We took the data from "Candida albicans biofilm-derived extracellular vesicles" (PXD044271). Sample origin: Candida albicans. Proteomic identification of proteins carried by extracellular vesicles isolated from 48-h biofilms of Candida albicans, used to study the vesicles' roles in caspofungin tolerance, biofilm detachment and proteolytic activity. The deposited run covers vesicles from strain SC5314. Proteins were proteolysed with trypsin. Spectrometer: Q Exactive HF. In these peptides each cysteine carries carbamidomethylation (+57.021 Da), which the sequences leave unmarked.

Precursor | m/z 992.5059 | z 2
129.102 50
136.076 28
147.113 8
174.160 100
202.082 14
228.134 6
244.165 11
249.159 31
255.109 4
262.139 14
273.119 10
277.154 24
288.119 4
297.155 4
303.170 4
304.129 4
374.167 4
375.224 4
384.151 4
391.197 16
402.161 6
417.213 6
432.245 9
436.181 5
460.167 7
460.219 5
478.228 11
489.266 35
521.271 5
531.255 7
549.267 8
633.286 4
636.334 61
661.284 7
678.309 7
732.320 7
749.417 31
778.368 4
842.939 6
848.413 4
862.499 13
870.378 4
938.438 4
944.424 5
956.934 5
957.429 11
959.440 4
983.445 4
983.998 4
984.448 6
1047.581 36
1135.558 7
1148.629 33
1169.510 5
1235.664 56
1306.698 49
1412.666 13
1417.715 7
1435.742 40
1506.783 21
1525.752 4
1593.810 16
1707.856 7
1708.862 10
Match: YLNSAEASTGQIIFGGIDK
Confidence: confident
Molecular formula: C88H138N22O30; Monoisotopic mass: 1982.9949 Da; Mass error: +1.2 ppm; Backbone bonds with an ion: 16 of 18; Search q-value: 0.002; Species: Candida albicans; Cleavage: one end was not made by the enzyme; Order not shown by the fragments: Y1-L2, G10-Q11
Marked peaks: y1 at 147.113 | y2 at 262.139 | y3 at 375.224 | y4 at 432.245 | y5 at 489.266 | y6 at 636.334 | y7 at 749.417 | y8 at 862.499 | y10 at 1047.581 | y11 at 1148.629 | y12 at 1235.664 | y13 at 1306.698 | y14 at 1435.742 | y15 at 1506.783 | y16 at 1593.810 | y17 at 1707.856 | b2 at 277.154 | b3 at 391.197 | b4 at 478.228 | b5 at 549.267 | b6 at 678.309 | y1-H2O at 129.102 | b3-NH3 at 374.167 | b4-H2O at 460.219 | b5-H2O at 531.255 | b6-NH3 at 661.284 | b7-NH3 at 732.320 | a2 at 249.159 | a5 at 521.271 | precursor-NH3²⁺ at 983.998 | int NS at 202.082 | int LN at 228.134 | int NSA-H2O at 255.109 | int NSA at 273.119 | int SAE at 288.119 | int NSAE at 402.161 | immonium Y at 136.076 | y17 M+1 at 1708.862